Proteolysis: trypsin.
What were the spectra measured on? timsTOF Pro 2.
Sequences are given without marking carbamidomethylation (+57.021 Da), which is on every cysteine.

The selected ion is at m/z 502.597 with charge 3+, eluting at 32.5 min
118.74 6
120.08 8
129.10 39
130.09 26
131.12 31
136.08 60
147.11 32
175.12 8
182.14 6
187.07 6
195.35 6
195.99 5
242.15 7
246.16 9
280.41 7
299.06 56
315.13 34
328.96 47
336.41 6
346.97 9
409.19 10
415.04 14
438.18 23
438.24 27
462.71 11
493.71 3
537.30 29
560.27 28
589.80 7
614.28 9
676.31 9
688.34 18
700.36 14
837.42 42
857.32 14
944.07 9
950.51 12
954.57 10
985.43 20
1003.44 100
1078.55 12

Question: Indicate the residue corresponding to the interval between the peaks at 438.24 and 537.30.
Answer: Spacing 99.06 -> valine (V), residue mass 99.07.

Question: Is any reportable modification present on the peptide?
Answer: None to report.

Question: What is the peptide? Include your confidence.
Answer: IQGEQLHYVAGYK
Conf.: very high, 99%

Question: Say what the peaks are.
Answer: 136.08 (imm(Y)), 837.42 (y7), 129.10 (y1-18), 315.13 (internal-QGE), 147.11 (y1), 537.30 (y5), 438.24 (y4), 130.09 (y1-17), 688.34 (y12-17^2), 700.36 (y6), 950.51 (y8), 242.15 (b2), 589.80 (b11-18^2)

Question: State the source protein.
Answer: SP-RING-type domain-containing protein (GSPATT00027474001, A0EIK4), residues 332 to 344; it is shared, with other genes numbering 1.

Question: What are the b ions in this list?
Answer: b2.

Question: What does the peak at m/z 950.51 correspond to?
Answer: At m/z 950.51 the ion is y8, which denotes the last 8 residues (LHYVAGYK), charge 1+.

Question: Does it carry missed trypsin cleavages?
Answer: Zero missed sites.